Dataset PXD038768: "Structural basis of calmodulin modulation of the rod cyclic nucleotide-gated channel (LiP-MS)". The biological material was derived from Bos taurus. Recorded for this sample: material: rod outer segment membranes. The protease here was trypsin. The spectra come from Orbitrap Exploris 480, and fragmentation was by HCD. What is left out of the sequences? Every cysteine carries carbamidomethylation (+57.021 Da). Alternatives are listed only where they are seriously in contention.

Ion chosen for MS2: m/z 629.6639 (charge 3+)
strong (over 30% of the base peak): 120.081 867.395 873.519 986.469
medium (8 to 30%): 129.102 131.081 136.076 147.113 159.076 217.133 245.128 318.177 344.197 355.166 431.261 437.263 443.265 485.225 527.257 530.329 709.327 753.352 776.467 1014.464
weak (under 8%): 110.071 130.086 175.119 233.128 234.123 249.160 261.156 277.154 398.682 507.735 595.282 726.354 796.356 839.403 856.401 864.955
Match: ASPRDPENFPFVVLGNK
Chance of being right: 99%
Chemical formula: C86H131N23O25; Monoisotopic mass: 1885.9686 Da; Matched intensity: 86%; Bonds covered: 11 of 16; Neutral mass: 1885.970 Da; Specificity: one end was not made by the enzyme; Stretches of unproven order: A1-S2, P3-D5, P6-E7, F11-V12
Annotation: 147.113: y1 | 261.156: y2 | 131.081: y2^2 | 318.177: y3 | 431.261: y4 | 530.329: y5 | 776.467: y7 | 873.519: y8 | 437.263: y8^2 | 864.955: y15^2 | 159.076: b2 | 527.257: b5 | 753.352: b7 | 867.395: b8 | 1014.464: b9 | 507.735: b9^2 | 129.102: y1-H2O | 130.086: y1-NH3 | 839.403: a8 | 986.469: a9 | 217.133: int FP-CO | 245.128: int FP | 344.197: int PFV | 443.265: int PFVV | 595.282: int PRDPE | 709.327: int PRDPEN | 120.081: immonium F